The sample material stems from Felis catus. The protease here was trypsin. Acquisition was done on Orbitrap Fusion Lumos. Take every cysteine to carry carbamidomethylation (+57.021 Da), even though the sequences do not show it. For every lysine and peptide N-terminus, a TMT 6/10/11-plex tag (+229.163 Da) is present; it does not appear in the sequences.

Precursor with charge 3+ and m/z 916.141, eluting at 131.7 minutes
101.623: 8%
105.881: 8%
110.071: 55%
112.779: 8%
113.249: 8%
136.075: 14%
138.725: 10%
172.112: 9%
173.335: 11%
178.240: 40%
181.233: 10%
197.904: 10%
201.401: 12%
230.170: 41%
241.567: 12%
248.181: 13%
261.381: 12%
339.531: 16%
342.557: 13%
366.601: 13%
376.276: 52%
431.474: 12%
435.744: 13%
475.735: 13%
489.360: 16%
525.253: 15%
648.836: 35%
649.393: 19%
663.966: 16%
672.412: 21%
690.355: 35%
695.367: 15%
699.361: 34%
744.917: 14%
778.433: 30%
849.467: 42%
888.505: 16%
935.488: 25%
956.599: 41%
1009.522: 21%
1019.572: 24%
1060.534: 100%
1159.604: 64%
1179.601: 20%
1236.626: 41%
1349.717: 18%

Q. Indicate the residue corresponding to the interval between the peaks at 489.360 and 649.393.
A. The two peaks differ by 160.033; this matches cysteine (C) with carbamidomethylation, residue mass 160.031.

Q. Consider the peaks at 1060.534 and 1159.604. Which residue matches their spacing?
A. The spacing of 99.070 matches valine (V), whose residue mass is 99.068.

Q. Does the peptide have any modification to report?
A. No, none.

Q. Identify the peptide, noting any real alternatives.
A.
1. DLTLSEGDVHTLGCGIAECLK (99%)

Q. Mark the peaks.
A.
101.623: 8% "unknown"
105.881: 8% "unknown"
110.071: 55% "Imm-H"
112.779: 8% "unknown"
113.249: 8% "unknown"
136.075: 14% "unknown"
138.725: 10% "unknown"
172.112: 9% "unknown"
173.335: 11% "unknown"
178.240: 40% "unknown"
181.233: 10% "unknown"
197.904: 10% "unknown"
201.401: 12% "unknown"
230.170: 41% "intact tag"
241.567: 12% "unknown"
248.181: 13% "unknown"
261.381: 12% "unknown"
339.531: 16% "unknown"
342.557: 13% "unknown"
366.601: 13% "unknown"
376.276: 52% "y(1)"
431.474: 12% "unknown"
435.744: 13% "unknown"
475.735: 13% "unknown"
489.360: 16% "y(2)"
525.253: 15% "unknown"
648.836: 35% "b(10)^2"
649.393: 19% "y(3)"
663.966: 16% "unknown"
672.412: 21% "b(4)"
690.355: 35% "b(11)-H2O^2"
695.367: 15% "unknown"
699.361: 34% "b(11)^2"
744.917: 14% "unknown"
778.433: 30% "y(4)"
849.467: 42% "y(5)"
888.505: 16% "unknown"
935.488: 25% "unknown"
956.599: 41% "unknown"
1009.522: 21% "unknown"
1019.572: 24% "y(7)"
1060.534: 100% "b(8)"
1159.604: 64% "b(9)"
1179.601: 20% "y(8)"
1236.626: 41% "y(9)"
1349.717: 18% "y(10)"

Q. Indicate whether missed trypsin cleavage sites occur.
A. Count: 0.

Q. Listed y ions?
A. y1, y2, y3, y4, y5, y7, y8, y9 and y10.

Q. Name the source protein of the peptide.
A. Integrin subunit alpha V (ITGAV, A0ABI7YCS4), residues 889 to 909.